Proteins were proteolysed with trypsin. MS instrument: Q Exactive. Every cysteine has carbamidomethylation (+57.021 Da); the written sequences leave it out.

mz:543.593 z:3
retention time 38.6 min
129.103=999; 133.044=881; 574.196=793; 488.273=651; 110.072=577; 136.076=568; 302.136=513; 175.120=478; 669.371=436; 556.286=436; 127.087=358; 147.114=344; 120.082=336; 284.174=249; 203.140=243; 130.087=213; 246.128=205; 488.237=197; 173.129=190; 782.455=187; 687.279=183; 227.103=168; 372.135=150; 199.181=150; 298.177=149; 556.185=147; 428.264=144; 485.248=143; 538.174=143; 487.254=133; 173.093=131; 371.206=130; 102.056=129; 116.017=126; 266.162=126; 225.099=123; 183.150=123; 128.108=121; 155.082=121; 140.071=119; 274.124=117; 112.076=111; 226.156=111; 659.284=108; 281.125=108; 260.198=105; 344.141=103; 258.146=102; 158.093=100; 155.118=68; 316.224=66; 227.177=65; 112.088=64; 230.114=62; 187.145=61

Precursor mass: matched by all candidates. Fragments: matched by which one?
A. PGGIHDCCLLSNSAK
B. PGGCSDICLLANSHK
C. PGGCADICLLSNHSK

Answer B: PGGCSDICLLANSHK.

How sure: 0.99
Labelled peaks:
ion	m/z
imm. H	110.07
a2	127.09
y1-H2O	129.10
y1-NH3	130.09
imm. C(cam)	133.04
y1	147.11
b2	155.08
y2-H2O	266.16
y2	284.17
a4	344.14
y3	371.21
b4	372.14
y4	485.25
b6-H2O	556.19
y5	556.29
b6	574.20
a7	659.28
y6	669.37
b7	687.28
y7	782.46